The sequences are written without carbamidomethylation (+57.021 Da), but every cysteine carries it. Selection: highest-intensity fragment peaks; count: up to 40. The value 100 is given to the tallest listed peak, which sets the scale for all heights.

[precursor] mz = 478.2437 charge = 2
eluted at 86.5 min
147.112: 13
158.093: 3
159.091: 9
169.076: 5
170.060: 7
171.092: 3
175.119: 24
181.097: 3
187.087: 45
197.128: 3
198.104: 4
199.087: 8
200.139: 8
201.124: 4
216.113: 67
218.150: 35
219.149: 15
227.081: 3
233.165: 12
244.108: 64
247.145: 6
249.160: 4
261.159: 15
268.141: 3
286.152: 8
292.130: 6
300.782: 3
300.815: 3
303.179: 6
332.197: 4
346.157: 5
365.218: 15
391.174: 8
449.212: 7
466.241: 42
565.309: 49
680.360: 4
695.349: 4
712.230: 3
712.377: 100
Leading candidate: GWFVYQR
Match probability: 99%
Modified residues: none
Mass error: +1.7 ppm
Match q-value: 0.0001
Source protein: Insulin-degrading enzyme (Ide, P35559)
Position in protein: 775-781
Taxon: Rattus norvegicus
Precursor neutral mass: 954.473 Da
Residues the ladder does not order: G1-W2
What each peak is: 158.093 = y1-17 | 159.091 = W immonium | 175.119 = y1 | 216.113 = a2 | 219.149 = internal FV-28 | 244.108 = b2 | 247.145 = internal FV | 286.152 = y2-17 | 292.130 = internal YQ | 303.179 = y2 | 391.174 = b3 | 449.212 = y3-17 | 466.241 = y3 | 565.309 = y4 | 695.349 = y5-17 | 712.377 = y5

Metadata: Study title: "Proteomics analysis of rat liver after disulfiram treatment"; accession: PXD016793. The sample comes from Rattus norvegicus. Recorded for this sample: strain: Sprague-Dawley; material: liver; treatment: disulfiram; dose: 100 mg/kg body weight; medium: standard diet; time: 12 weeks. Protease: trypsin. Acquired on Q Exactive with HCD.